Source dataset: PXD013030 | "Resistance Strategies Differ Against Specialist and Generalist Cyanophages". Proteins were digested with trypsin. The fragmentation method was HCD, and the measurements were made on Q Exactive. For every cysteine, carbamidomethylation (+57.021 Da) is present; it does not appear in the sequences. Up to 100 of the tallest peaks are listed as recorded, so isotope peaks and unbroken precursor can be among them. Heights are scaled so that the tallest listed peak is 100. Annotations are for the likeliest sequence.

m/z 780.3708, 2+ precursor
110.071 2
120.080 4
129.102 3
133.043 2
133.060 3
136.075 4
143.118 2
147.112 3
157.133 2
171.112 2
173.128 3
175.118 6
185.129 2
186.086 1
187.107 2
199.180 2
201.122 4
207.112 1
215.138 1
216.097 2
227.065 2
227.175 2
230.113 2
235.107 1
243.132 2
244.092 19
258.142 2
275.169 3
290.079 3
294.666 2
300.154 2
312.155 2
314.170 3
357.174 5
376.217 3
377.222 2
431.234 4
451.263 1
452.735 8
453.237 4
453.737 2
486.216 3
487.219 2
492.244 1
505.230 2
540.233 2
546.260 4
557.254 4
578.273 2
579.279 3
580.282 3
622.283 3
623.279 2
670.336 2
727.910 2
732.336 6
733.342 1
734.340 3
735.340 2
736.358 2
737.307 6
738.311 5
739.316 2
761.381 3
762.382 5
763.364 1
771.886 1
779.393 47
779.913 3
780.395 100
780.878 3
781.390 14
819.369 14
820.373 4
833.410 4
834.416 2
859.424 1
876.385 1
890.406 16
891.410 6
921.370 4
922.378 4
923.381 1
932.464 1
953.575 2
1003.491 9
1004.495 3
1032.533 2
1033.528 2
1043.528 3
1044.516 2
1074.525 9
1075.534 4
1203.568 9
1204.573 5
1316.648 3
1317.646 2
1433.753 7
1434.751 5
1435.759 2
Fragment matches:
AL-CO internal 157.133
y1+ 175.118
AL internal 185.129
IE-CO internal 215.138
a2+ 216.097
b2-NH3+ 227.065
IE internal 243.132
b2+ 244.092
IEA internal 314.170
b3+ 357.174
y3+ 431.234
b4+ 486.216
b4+ M+1 487.219
y4+ 546.260
b5+ 557.254
b6+ 670.336
y5+ 732.336
y5+ M+1 733.342
y6+ 819.369
y6+ M+1 820.373
y7+ 890.406
y7+ M+1 891.410
y8+ 1003.491
y8+ M+1 1004.495
y9+ 1074.525
y9+ M+1 1075.534
y10+ 1203.568
y10+ M+1 1204.573
y11+ 1316.648
y11+ M+1 1317.646
Match: DQIEALASWDQQR
Chance of being right: 99%
Modifications: none
Theoretical neutral mass: 1558.7376 Da
Precursor error: -6.8 ppm
Share of listed intensity explained: 31%
Cleavages seen: 10 of 12
Precursor neutral mass: 1558.727 Da
Order not fixed by the main ion series: D1-Q2